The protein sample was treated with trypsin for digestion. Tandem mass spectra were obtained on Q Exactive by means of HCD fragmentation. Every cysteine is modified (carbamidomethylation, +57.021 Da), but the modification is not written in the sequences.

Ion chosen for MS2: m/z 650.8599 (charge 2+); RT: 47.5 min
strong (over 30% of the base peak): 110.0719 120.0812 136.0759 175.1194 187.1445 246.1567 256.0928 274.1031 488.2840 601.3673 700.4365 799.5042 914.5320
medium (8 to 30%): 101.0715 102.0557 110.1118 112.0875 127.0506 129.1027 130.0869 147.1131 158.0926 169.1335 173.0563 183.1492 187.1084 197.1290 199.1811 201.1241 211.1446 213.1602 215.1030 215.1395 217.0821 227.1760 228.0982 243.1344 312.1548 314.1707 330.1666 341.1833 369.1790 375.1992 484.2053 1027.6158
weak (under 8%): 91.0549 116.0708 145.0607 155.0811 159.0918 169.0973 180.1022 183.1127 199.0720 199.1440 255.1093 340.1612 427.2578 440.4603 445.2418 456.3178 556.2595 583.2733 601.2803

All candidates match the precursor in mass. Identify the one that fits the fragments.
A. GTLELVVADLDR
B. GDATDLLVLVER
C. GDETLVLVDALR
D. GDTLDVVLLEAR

GDTLDVVLLEAR, listed as D.

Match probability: 99%
Assignments: 102.0557 immonium E, 112.0875 immonium R-NH3, 145.0607 a2+, 158.0926 y1-NH3+, 173.0563 b2+, 175.1194 y1+, 187.1084 int. DV-CO, 187.1445 int. TL-CO, 197.1290 int. TL-H2O, 199.0720 int. DT-H2O, 199.1440 int. VV, 199.1811 int. LL-CO, 213.1602 int. VL, 215.1030 int. DV, 215.1395 int. TL, 217.0821 int. DT, 227.1760 int. LL, 243.1344 int. LE, 246.1567 y2+, 256.0928 b3-H2O+, 274.1031 b3+, 312.1548 int. DTL-H2O, 314.1707 int. DVV, 330.1666 int. DTL, 369.1790 b4-H2O+, 375.1992 y3+, 427.2578 int. LDVV, 484.2053 b5-H2O+, 488.2840 y4+, 583.2733 b6-H2O+, 601.2803 b6+, 601.3673 y5+, 700.4365 y6+, 799.5042 y7+, 914.5320 y8+, 1027.6158 y9+